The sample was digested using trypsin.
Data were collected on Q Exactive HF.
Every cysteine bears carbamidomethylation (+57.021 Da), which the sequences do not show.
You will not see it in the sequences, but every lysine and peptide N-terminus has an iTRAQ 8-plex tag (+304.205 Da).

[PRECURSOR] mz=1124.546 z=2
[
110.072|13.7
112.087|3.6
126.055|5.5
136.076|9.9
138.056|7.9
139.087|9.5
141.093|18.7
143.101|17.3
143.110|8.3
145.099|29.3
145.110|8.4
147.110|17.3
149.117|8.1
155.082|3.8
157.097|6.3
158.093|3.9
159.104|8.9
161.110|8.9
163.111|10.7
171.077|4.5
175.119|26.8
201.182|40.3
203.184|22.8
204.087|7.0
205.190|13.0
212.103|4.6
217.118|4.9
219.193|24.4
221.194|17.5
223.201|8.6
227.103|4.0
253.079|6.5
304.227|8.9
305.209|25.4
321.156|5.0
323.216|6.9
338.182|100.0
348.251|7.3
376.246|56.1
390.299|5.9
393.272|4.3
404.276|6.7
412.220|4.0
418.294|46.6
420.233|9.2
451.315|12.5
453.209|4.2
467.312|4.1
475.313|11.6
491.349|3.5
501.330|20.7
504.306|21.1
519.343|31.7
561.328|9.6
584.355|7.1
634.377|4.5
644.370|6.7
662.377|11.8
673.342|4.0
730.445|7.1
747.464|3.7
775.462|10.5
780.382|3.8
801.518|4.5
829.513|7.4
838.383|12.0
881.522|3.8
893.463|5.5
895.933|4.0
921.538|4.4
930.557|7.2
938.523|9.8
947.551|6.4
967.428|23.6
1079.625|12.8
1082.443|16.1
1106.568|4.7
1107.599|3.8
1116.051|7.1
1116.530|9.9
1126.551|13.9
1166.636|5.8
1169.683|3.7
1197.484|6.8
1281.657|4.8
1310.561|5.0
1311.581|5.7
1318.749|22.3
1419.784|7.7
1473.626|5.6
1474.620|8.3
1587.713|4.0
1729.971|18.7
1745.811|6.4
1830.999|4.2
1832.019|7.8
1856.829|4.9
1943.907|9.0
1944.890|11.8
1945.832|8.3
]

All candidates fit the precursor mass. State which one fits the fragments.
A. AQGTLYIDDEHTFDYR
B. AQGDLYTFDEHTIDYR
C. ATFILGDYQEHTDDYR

Answer A: AQGTLYIDDEHTFDYR. The b and y ion matches total 17 for A, 6 for B and 4 for C.

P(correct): 0.99
Matched peaks: {"175.12": "y1", "338.18": "y2", "453.21": "y3", "838.38": "y6", "967.43": "y7", "1082.44": "y8", "1197.48": "y9", "1310.56": "y10", "1473.63": "y11", "376.25": "b1", "504.31": "b2", "561.33": "b3", "662.38": "b4", "775.46": "b5", "938.52": "b6", "1166.64": "b8", "1281.66": "b9", "158.09": "y1-NH3", "321.16": "y2-NH3", "644.37": "b4-H2O", "348.25": "a1", "747.46": "a5", "110.07": "imm(H)", "112.09": "imm(R-NH3)", "136.08": "imm(Y)", "1474.62": "y11 13C"}